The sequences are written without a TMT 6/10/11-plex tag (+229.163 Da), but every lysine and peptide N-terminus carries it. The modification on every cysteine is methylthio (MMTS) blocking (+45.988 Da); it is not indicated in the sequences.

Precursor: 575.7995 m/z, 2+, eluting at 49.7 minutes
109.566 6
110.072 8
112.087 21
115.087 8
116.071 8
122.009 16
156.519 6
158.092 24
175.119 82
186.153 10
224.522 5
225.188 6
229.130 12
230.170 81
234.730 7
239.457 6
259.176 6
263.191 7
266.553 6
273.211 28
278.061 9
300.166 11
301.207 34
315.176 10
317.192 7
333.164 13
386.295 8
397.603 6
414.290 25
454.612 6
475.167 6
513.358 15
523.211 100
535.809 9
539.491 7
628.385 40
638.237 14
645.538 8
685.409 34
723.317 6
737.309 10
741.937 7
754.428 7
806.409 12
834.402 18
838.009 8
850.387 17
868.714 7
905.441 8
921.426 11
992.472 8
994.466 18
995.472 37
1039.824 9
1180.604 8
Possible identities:
  ALVDGCAAR (99%)
Mass error: +0.6 ppm | Bonds covered: 8 of 8 | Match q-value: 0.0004 | Species: Oryctolagus cuniculus | Measured neutral mass: 1149.584 Da | Order taken from the database: none
Assigned peaks:
523.211: y5
175.119: y1
230.170: intact tag
628.385: b4
685.409: b5
301.207: b1
273.211: a1
414.290: b2
158.092: y1-17
112.087: R-17 immonium
834.402: b6
850.387: y8
513.358: b3
638.237: y6
806.409: a6
229.130: y2-17
300.166: y3-17
737.309: y7
278.061: int GCA
905.441: b7
386.295: a2
317.192: y3

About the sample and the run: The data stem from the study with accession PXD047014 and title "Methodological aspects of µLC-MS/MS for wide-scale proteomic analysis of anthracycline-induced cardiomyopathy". Biological source: Oryctolagus cuniculus. Sample details: strain: New Zealand White; material: left ventricular myocardium; tmt channels: daunorubicin-treated and saline control, 3 animals each. Proteolysis was carried out with trypsin. Run on Q Exactive, fragmented with HCD.